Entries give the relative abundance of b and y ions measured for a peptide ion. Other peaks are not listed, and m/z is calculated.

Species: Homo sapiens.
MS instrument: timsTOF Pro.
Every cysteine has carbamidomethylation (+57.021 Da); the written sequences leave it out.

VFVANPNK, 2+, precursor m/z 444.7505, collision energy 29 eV
* 261.16 | 222 [y2]
* 358.21 | 592 [y3]
* 472.25 | 280 [y4]
* 543.29 | 222 [y5]
* 642.36 | 999 [y6]
* 789.43 | 197 [y7]

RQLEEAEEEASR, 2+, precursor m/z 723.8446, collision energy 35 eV
* 285.17 | 999 [b2]
* 462.23 | 697 [y4]
* 527.29 | 265 [b4]
* 656.34 | 370 [b5]
* 727.37 | 419 [b6]
* 791.35 | 697 [y7]
* 856.42 | 432 [b7]
* 920.40 | 413 [y8]
* 985.46 | 55 [b8]
* 1114.50 | 364 [b9]
* 1162.52 | 62 [y10]
* 1185.54 | 358 [b10]

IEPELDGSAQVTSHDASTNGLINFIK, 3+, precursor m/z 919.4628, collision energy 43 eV
* 261.16 | 492 [y4^2]
* 340.19 | 776 [b3]
* 582.31 | 553 [b5]
* 758.89 | 999 [y14^2]
* 804.50 | 569 [y7]
* 858.95 | 976 [y16^2]
* 1030.52 | 838 [y20^2]
* 1088.04 | 776 [y21^2]
* 1144.58 | 915 [y22^2]
* 1209.10 | 899 [y23^2]
* 1257.63 | 730 [y24^2]
* 1292.68 | 69 [y12]
* 1516.78 | 815 [y14]

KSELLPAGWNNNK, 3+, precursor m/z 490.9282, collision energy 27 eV
* 375.20 | 366 [y3]
* 402.19 | 566 [y7^2]
* 450.72 | 718 [y8^2]
* 458.26 | 294 [b4]
* 489.24 | 419 [y4]
* 571.34 | 589 [b5]
* 668.40 | 490 [b6]
* 675.32 | 370 [y5]
* 732.34 | 999 [y6]
* 796.46 | 241 [b8]
* 803.38 | 348 [y7]
* 900.43 | 214 [y8]